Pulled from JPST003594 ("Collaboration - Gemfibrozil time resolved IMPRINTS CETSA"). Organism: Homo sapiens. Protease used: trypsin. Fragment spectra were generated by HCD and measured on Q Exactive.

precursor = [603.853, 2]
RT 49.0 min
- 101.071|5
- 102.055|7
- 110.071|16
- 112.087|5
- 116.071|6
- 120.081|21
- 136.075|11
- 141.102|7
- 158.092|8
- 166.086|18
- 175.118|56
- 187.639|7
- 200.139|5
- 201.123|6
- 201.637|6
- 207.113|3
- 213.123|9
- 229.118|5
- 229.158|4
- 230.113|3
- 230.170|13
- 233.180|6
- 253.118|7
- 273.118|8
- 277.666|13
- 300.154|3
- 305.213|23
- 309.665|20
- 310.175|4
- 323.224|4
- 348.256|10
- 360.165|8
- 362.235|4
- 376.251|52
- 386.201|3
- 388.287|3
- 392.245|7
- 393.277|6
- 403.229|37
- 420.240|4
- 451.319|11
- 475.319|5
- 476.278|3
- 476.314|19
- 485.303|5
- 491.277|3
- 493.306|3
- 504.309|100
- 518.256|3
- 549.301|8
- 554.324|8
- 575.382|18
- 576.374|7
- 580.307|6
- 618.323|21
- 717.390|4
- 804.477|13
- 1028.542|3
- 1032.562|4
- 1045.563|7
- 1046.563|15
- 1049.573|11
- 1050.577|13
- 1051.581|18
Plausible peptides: {"[TMTpro]-SLALDIDR": "firm, 99%"}
Modifications: a TMTpro tag on the N-terminus
Chemical formula: C46[13C]7H92N12[15N]2O17
Theoretical neutral mass: 1205.6940 Da
Matched intensity: 22%
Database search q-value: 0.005
Protein's organism: Homo sapiens
Assignments: 112.087 (immonium R-NH3), 158.092 (y1-NH3), 175.118 (y1), 273.118 (y2-NH3), 305.213 (cleaved tag), 386.201 (y3-NH3), 392.245 (b1), 403.229 (y3), 518.256 (y4), 804.477 (b5)